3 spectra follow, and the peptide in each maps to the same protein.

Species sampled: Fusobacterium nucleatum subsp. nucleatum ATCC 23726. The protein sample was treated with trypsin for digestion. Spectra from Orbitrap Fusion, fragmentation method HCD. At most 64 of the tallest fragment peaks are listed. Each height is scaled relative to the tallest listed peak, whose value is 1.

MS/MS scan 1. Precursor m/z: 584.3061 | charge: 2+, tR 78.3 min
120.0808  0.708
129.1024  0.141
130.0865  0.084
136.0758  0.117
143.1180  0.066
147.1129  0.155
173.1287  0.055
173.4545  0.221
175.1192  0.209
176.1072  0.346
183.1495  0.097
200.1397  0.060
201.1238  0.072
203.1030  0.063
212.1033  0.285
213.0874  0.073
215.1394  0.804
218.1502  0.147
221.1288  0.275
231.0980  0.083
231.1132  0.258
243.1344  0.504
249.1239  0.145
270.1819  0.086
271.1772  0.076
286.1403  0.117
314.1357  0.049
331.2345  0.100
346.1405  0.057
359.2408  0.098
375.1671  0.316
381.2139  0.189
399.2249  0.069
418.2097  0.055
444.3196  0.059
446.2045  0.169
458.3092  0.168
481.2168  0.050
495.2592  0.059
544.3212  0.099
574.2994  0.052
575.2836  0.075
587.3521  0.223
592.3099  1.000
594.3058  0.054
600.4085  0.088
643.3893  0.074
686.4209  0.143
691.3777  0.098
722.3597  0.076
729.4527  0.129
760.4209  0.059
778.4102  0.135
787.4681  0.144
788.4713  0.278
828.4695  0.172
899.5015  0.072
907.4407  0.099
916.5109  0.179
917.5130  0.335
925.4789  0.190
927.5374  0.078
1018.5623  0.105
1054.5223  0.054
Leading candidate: IEFSVPNYAK
Est. probability: 0.99
Assigned peaks:
120.0808  0.708 imm F
129.1024  0.141 y(1)-H2O
130.0865  0.084 y(1)-NH3
136.0758  0.117 imm Y
143.1180  0.066 ?
147.1129  0.155 y(1)
173.1287  0.055 ?
173.4545  0.221 ?
175.1192  0.209 ?
176.1072  0.346 ?
183.1495  0.097 ?
200.1397  0.060 y(2)-H2O
201.1238  0.072 y(2)-NH3
203.1030  0.063 ?
212.1033  0.285 internal PN
213.0874  0.073 ?
215.1394  0.804 a(2)
218.1502  0.147 y(2)
221.1288  0.275 ?
231.0980  0.083 ?
231.1132  0.258 ?
243.1344  0.504 b(2)
249.1239  0.145 ?
270.1819  0.086 ?
271.1772  0.076 ?
286.1403  0.117 ?
314.1357  0.049 ?
331.2345  0.100 ?
346.1405  0.057 ?
359.2408  0.098 ?
375.1671  0.316 internal PNY
381.2139  0.189 y(3)
399.2249  0.069 ?
418.2097  0.055 ?
444.3196  0.059 ?
446.2045  0.169 internal PNYA
458.3092  0.168 ?
481.2168  0.050 ?
495.2592  0.059 y(4)
544.3212  0.099 ?
574.2994  0.052 ?
575.2836  0.075 y(5)-NH3
587.3521  0.223 ?
592.3099  1.000 y(5)
594.3058  0.054 ?
600.4085  0.088 ?
643.3893  0.074 ?
686.4209  0.143 ?
691.3777  0.098 y(6)
722.3597  0.076 ?
729.4527  0.129 ?
760.4209  0.059 ?
778.4102  0.135 y(7)
787.4681  0.144 ?
788.4713  0.278 ?
828.4695  0.172 ?
899.5015  0.072 ?
907.4407  0.099 ?
916.5109  0.179 ?
917.5130  0.335 ?
925.4789  0.190 y(8)
927.5374  0.078 ?
1018.5623  0.105 ?
1054.5223  0.054 y(9)
Likely co-fragmented peptide: FTETVEVALR (2+, m/z 582.82): y(1) 175.1192, b(2) 249.1239, y(3) 359.2408, y(4) 458.3092, y(5) 587.3521, y(6) 686.4209, y(7) 787.4681, y(8) 916.5109

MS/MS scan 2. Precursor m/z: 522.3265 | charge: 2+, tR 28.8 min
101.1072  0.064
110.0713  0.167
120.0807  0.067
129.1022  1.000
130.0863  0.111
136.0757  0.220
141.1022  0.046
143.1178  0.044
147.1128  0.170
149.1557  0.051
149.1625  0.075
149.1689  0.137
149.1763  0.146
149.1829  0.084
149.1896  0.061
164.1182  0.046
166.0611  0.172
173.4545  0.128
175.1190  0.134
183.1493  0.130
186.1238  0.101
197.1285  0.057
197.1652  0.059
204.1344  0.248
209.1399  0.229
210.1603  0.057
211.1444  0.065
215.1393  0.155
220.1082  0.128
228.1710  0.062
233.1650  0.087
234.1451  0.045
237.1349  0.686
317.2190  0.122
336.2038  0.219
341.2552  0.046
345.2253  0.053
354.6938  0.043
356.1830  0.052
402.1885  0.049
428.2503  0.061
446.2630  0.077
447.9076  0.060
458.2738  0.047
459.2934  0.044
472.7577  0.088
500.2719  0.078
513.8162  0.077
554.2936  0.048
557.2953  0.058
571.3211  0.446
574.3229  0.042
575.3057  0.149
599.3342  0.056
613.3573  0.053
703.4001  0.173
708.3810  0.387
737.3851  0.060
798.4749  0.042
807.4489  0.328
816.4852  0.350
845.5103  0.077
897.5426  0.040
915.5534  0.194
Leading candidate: KVIKEELGK
Est. probability: 0.99
Assigned peaks:
101.1072  0.064 a(1)
110.0713  0.167 ?
120.0807  0.067 ?
129.1022  1.000 y(1)-H2O
130.0863  0.111 y(1)-NH3
136.0757  0.220 ?
141.1022  0.046 ?
143.1178  0.044 ?
147.1128  0.170 y(1)
149.1557  0.051 ?
149.1625  0.075 ?
149.1689  0.137 ?
149.1763  0.146 ?
149.1829  0.084 ?
149.1896  0.061 ?
164.1182  0.046 ?
166.0611  0.172 ?
173.4545  0.128 ?
175.1190  0.134 ?
183.1493  0.130 ?
186.1238  0.101 y(2)-H2O
197.1285  0.057 ?
197.1652  0.059 ?
204.1344  0.248 y(2)
209.1399  0.229 ?
210.1603  0.057 b(2)-H2O
211.1444  0.065 b(2)-NH3
215.1393  0.155 ?
220.1082  0.128 ?
228.1710  0.062 b(2)
233.1650  0.087 ?
234.1451  0.045 ?
237.1349  0.686 ?
317.2190  0.122 y(3)
336.2038  0.219 ?
341.2552  0.046 b(3)
345.2253  0.053 ?
354.6938  0.043 ?
356.1830  0.052 ?
402.1885  0.049 ?
428.2503  0.061 y(4)-H2O
446.2630  0.077 y(4)
447.9076  0.060 ?
458.2738  0.047 ?
459.2934  0.044 ?
472.7577  0.088 ?
500.2719  0.078 internal IKEE
513.8162  0.077 prec-NH3^2
554.2936  0.048 ?
557.2953  0.058 y(5)-H2O
571.3211  0.446 ?
574.3229  0.042 ?
575.3057  0.149 y(5)
599.3342  0.056 ?
613.3573  0.053 ?
703.4001  0.173 y(6)
708.3810  0.387 ?
737.3851  0.060 ?
798.4749  0.042 y(7)-H2O
807.4489  0.328 ?
816.4852  0.350 y(7)
845.5103  0.077 ?
897.5426  0.040 b(8)
915.5534  0.194 y(8)

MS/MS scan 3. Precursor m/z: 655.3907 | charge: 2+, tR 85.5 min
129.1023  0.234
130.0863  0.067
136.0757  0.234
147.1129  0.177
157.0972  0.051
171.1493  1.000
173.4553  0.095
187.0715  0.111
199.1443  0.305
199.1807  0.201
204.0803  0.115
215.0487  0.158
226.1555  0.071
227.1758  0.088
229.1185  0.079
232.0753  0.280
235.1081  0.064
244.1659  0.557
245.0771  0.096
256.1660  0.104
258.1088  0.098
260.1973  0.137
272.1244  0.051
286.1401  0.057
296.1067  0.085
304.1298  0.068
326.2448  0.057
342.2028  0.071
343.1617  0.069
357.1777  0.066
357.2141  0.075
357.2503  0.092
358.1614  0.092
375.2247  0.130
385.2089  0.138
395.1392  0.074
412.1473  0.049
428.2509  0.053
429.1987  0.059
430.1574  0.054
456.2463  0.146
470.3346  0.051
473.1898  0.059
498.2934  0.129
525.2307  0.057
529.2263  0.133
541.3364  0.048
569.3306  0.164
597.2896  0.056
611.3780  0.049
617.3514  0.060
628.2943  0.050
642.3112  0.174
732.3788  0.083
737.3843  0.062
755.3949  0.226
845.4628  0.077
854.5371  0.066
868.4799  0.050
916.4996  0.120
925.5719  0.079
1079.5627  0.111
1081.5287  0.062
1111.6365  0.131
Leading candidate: VVGEAGDVILIPK
Est. probability: 0.99
Assigned peaks:
129.1023  0.234 y(1)-H2O
130.0863  0.067 y(1)-NH3
136.0757  0.234 ?
147.1129  0.177 y(1)
157.0972  0.051 ?
171.1493  1.000 a(2)
173.4553  0.095 ?
187.0715  0.111 ?
199.1443  0.305 b(2)
199.1807  0.201 ?
204.0803  0.115 ?
215.0487  0.158 ?
226.1555  0.071 y(2)-H2O
227.1758  0.088 ?
229.1185  0.079 ?
232.0753  0.280 ?
235.1081  0.064 ?
244.1659  0.557 y(2)
245.0771  0.096 ?
256.1660  0.104 b(3)
258.1088  0.098 internal GEA
260.1973  0.137 ?
272.1244  0.051 internal GDV
286.1401  0.057 internal VGE
296.1067  0.085 ?
304.1298  0.068 ?
326.2448  0.057 internal VIL
342.2028  0.071 ?
343.1617  0.069 internal AGDV
357.1777  0.066 internal VGEA
357.2141  0.075 a(4)
357.2503  0.092 y(3)
358.1614  0.092 ?
375.2247  0.130 ?
385.2089  0.138 b(4)
395.1392  0.074 ?
412.1473  0.049 ?
428.2509  0.053 a(5)
429.1987  0.059 ?
430.1574  0.054 ?
456.2463  0.146 b(5)
470.3346  0.051 y(4)
473.1898  0.059 ?
498.2934  0.129 ?
525.2307  0.057 ?
529.2263  0.133 ?
541.3364  0.048 ?
569.3306  0.164 ?
597.2896  0.056 ?
611.3780  0.049 ?
617.3514  0.060 ?
628.2943  0.050 b(7)
642.3112  0.174 ?
732.3788  0.083 ?
737.3843  0.062 ?
755.3949  0.226 ?
845.4628  0.077 ?
854.5371  0.066 y(8)
868.4799  0.050 ?
916.4996  0.120 ?
925.5719  0.079 y(9)
1079.5627  0.111 ?
1081.5287  0.062 ?
1111.6365  0.131 y(11)
Likely co-fragmented peptide: AC(+57.02)YALDEIDLK (2+, m/z 655.82): b(2) 232.0753, y(2) 260.1973, y(3) 375.2247, b(3) 395.1392, y(5) 617.3514, y(6) 732.3788, y(7) 845.4628, y(8) 916.4996, y(9) 1079.5627

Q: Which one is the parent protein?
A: Ethanolamine utilization protein EutQ (eutQ, D5RF27).

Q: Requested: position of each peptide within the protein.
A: KVIKEELGK (12-20), VVGEAGDVILIPK (111-123), IEFSVPNYAK (127-136).

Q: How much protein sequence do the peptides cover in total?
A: Of the 149 residues in the protein, the peptides cover 32, or 21%.